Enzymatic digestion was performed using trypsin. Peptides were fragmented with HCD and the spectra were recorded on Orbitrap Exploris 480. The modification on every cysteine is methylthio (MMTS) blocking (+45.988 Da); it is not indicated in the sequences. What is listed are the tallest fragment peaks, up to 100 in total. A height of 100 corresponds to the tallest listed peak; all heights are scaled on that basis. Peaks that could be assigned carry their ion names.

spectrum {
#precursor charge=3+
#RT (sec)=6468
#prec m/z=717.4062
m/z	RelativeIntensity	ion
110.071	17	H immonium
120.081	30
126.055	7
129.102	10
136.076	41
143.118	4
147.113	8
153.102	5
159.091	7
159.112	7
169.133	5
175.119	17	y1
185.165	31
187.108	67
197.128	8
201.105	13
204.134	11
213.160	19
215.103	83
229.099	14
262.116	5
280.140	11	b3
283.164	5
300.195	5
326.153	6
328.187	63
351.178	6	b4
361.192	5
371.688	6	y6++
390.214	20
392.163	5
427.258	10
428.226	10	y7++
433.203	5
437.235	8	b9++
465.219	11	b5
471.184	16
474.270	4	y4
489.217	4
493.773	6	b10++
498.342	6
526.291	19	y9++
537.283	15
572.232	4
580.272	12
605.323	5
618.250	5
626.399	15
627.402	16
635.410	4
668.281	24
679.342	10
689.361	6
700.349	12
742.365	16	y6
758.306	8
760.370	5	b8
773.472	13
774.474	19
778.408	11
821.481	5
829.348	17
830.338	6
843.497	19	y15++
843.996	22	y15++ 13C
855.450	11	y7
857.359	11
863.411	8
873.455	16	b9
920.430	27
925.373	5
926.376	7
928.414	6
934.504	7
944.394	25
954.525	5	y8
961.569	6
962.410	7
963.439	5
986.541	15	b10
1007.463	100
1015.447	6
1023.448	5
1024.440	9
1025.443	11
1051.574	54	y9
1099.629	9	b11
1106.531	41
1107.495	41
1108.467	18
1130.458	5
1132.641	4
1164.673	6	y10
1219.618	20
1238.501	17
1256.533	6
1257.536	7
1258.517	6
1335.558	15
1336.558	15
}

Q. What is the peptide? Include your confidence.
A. AAHANPPTLLLPVIHMLEGR, probability 0.99
Apparently also in the isolation window: DVLVSGYYFWGK (2+, m/z 717.36): y1 147.113, y2 204.134, b2 215.103, b3 328.187, y3 390.214, b4 427.258, y4 537.283, y5 700.349, y6 863.411, y7 920.430, y8 1007.463, y9 1106.531, y10 1219.618